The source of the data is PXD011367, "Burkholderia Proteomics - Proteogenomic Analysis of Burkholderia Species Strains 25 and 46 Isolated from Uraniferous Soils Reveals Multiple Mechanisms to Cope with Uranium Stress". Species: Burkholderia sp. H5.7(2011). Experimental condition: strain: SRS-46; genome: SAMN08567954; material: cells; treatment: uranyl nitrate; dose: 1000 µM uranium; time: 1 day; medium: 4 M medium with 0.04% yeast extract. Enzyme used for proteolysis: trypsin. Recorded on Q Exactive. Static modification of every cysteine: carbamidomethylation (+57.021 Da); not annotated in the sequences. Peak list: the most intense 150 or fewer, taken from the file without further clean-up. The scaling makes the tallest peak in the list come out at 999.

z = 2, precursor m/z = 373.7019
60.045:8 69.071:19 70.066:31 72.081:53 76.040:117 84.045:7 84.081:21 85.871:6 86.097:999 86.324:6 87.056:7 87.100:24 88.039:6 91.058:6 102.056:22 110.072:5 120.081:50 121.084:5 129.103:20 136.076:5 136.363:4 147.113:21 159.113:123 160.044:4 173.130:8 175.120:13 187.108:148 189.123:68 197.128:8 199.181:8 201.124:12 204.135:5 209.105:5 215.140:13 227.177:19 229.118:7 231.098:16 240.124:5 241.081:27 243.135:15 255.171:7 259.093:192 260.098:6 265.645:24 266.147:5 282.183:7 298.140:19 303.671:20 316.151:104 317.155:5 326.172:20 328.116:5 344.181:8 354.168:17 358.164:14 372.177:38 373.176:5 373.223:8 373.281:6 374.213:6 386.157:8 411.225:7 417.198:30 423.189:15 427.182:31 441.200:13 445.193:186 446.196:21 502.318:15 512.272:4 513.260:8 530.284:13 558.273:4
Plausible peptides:
#1 SVEEILG (99%)
Theoretical neutral mass: 745.3858 Da; Mass error: +4.6 ppm; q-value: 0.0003; Order not shown by the fragments: S1-V2
Marked peaks: a1 60.045; immonium V 72.081; y1 76.040; immonium E-H2O 84.045; immonium L/I 86.097; immonium L/I M+1 87.100; immonium E 102.056; a2 159.113; b2 187.108; y2 189.123; internal-IL-CO 199.181; internal-VE-CO 201.124; internal-EI-CO 215.140; internal-IL 227.177; internal-VE 229.118; internal-EE-CO 231.098; internal-EE-H2O 241.081; internal-EI 243.135; internal-EE 259.093; internal-EE M+1 260.098; b3-H2O 298.140; b3 316.151; b3 M+1 317.155; internal-EEI-H2O 354.168; internal-VEE 358.164; internal-EEI 372.177; internal-EEI M+1 373.176; a4 417.198; b4-H2O 427.182; b4 445.193; b4 M+1 446.196; a5 530.284; b5 558.273